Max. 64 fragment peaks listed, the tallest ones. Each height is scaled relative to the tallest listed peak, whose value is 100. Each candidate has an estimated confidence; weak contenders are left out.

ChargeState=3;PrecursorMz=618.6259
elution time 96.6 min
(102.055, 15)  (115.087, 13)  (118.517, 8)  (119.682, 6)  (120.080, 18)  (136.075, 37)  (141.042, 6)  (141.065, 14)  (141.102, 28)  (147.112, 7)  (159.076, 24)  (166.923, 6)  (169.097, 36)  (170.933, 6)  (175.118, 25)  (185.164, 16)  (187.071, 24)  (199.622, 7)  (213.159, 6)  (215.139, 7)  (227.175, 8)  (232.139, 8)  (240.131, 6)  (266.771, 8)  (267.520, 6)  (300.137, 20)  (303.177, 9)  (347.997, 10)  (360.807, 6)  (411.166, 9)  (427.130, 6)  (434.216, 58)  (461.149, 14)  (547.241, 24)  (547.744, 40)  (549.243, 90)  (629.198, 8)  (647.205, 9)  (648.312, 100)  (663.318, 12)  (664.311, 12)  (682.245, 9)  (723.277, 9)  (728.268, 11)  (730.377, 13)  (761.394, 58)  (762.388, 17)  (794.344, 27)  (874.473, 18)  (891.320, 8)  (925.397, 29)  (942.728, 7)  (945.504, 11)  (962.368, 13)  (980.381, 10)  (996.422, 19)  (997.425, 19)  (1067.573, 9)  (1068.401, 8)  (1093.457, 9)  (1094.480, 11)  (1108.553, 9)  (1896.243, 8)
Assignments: 175.118 (y1 +R) | 232.139 (y2 +G) | 303.177 (y3 +A) | 434.216 (y4 +M) | 549.243 (y5 +D) | 648.312 (y6 +V) | 761.394 (y7 +L) | 874.473 (y8 +I) | 187.071 (b2 +GE) | 980.381 (b9) | 1093.457 (b10 +I) | 629.198 (b6-H2O) | 728.268 (b7-H2O) | 962.368 (b9-H2O) | 159.076 (a2) | 185.164 (internal-LV-CO) | 213.159 (internal-LV) | 227.175 (internal-IL) | 461.149 (internal-TEDD) | 102.055 (imm. E) | 136.075 (imm. Y)
Best candidate: GETEDDVYAILVDMAGR (prob. 99%)
Modifications: none; Chemical formula: C78H124N20O30S; Precursor error: +2.5 ppm; Backbone bonds with an ion: 9 of 16; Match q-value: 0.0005; From protein: Uncharacterized protein (AXG93_2507s1200, A0A176W5J6); Location: 177-193; Taxon: Marchantia polymorpha; Observed mass: 1852.856 Da

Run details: The sample material stems from Marchantia polymorpha. The digesting enzyme was trypsin. Which instrument and fragmentation? Q Exactive Plus and HCD.